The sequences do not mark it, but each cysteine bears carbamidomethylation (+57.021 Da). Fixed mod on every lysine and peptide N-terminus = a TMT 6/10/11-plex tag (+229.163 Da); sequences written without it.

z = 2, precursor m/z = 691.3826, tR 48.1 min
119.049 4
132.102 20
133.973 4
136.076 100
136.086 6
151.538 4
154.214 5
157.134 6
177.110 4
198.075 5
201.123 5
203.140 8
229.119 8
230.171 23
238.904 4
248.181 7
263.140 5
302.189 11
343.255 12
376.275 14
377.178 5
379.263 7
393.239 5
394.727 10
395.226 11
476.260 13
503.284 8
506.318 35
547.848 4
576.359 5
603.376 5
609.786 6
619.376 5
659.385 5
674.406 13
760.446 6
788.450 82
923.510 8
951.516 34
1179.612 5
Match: LYPANYVEAI
Certainty: 99%
Mods: only the fixed ones
Chemical formula: C63[13C]4H101N12[15N]O18
Order not fixed by the main ion series: V7-E8
Assigned peaks:
mz,ion
132.102,y1
203.140,y2
343.255,b1
506.318,b2
603.376,b3
674.406,b4
788.450,b5
951.516,b6
201.123,VE-28 internal
229.119,VE internal
263.140,YV internal
136.076,immonium Y
230.171,intact tag

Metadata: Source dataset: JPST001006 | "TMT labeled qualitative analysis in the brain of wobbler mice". The material is from Mus musculus. The sample: material: brain; tmt mix: wobbler and wild type; fraction: 12. Enzyme: trypsin. What were the spectra measured on? Q Exactive.